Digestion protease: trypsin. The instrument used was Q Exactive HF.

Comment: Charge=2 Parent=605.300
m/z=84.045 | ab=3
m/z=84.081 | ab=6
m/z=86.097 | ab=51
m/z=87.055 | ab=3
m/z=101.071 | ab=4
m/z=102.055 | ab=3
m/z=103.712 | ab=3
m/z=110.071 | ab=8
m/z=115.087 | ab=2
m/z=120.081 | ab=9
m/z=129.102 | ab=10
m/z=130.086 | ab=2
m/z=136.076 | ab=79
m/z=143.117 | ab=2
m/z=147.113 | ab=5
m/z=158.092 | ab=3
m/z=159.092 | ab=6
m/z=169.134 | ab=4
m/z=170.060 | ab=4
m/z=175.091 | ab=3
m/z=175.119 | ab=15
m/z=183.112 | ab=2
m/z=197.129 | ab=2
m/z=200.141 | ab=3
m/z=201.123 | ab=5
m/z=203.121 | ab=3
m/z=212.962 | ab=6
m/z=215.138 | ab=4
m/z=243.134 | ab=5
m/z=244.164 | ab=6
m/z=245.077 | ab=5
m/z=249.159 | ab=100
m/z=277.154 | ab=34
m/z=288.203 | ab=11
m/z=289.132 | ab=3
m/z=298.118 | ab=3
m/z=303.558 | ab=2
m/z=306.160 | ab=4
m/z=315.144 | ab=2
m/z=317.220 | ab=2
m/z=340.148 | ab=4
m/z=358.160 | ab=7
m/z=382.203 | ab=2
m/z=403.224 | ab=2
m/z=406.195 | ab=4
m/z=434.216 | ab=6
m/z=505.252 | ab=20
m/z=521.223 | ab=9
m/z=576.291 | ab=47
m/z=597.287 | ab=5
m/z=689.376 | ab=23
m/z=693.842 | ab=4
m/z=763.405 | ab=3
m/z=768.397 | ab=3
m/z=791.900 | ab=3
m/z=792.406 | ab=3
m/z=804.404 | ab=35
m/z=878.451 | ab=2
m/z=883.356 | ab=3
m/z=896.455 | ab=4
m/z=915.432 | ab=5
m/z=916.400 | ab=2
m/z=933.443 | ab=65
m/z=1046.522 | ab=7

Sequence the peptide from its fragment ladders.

The precursor sits at m/z 605.300 with charge 2+, so the neutral mass is 1208.585 Da.

y ions read from the C-terminal end; the starting point is water plus a proton (19.018):
y1 175.119: +156.101 = R
y2 306.160: +131.041 = M
y3 434.216: +128.056 = Q
y4 505.252: +71.036 = A
y5 576.291: +71.039 = A
y6 689.376: +113.085 = L/I
y7 804.404: +115.028 = D
y8 933.443: +129.039 = E
y9 1046.522: +113.079 = L/I
Spacing between the final y ion and MH+: 163.07 = Y

b series, read from the N-terminus, starting from a proton (1.007):
b2 277.154: +276.147 = tentatively L/I + Y, order unknown
b3 406.195: +129.041 = E
b4 521.223: +115.028 = D

Matched peptide: YLEDIAAQMR. Calculated mass: 1208.586 Da. Caveat: nothing in these steps tells L from I.

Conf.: 0.99
What each peak is:
  249.16 a2
  136.08 imm Y
  933.44 y8
  86.10 imm L/I
  576.29 y5
  804.40 y7
  277.15 b2
  689.38 y6
  505.25 y4
  175.12 y1
  521.22 b4
  1046.52 y9
  358.16 int. LED
  434.22 y3
  245.08 int. ED
  915.43 y8-H2O
  243.13 int. LE
  340.15 int. LED-H2O
  215.14 int. LE-CO
  101.07 imm Q
  306.16 y2
  406.20 b3
  158.09 y1-NH3
  84.05 imm E-H2O
  102.06 imm E
  289.13 y2-NH3